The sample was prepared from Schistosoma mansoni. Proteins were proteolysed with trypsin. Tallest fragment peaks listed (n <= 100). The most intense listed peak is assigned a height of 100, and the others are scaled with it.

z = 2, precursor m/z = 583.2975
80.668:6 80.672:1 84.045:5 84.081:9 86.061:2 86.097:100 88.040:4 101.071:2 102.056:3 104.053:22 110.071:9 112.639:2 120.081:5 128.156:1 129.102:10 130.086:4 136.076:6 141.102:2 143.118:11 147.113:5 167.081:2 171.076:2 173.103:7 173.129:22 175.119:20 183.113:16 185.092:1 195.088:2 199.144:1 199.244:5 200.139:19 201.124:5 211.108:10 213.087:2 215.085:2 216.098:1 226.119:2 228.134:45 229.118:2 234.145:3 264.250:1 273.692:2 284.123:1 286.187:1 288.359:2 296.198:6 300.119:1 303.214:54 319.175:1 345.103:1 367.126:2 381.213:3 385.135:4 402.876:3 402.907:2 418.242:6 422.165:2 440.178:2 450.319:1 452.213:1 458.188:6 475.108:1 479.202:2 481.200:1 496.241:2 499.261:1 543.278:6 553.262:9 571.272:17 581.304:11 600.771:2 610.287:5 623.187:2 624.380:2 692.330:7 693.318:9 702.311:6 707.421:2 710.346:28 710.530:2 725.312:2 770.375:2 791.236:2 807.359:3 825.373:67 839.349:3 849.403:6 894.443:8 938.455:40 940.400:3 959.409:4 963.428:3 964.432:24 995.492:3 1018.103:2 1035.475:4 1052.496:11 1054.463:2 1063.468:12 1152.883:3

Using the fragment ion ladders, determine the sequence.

Converting the precursor at m/z 583.2975 (2+) to neutral mass gives 1164.580 Da.

Start at 19.018 (water plus a proton) and follow the y series from the C-terminus:
y1 175.119: +156.101 = R
y2 303.214: +128.095 = K
y3 418.242: +115.028 = D
y4 581.304: +163.062 = Y
y5 710.346: +129.042 = E
y6 825.373: +115.027 = D
y7 938.455: +113.082 = L/I
y8 1052.496: +114.041 = N
What is left from the last y ion to MH+: 113.09 = L/I

LNIDEYDKR, calculated mass 1164.578 Da, is the peptide that was matched. Caveat: nothing in these steps tells L from I.

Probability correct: 99%
Ion assignments: 86.097 is immonium L/I | 825.373 is y6 | 303.214 is y2 | 228.134 is b2 | 938.455 is y7 | 710.346 is y5 | 175.119 is y1 | 200.139 is a2 | 1052.496 is y8 | 581.304 is y4 | 211.108 is b2-NH3 | 84.081 is immonium K-NH3 | 693.318 is y5-NH3 | 692.330 is y5-H2O | 418.242 is y3 | 136.076 is immonium Y | 84.045 is immonium E-H2O | 201.124 is int. ID-CO | 88.040 is immonium D | 1035.475 is y8-NH3 | 807.359 is y6-H2O | 102.056 is immonium E | 229.118 is int. ID | 496.241 is b8^2 | 286.187 is y2-NH3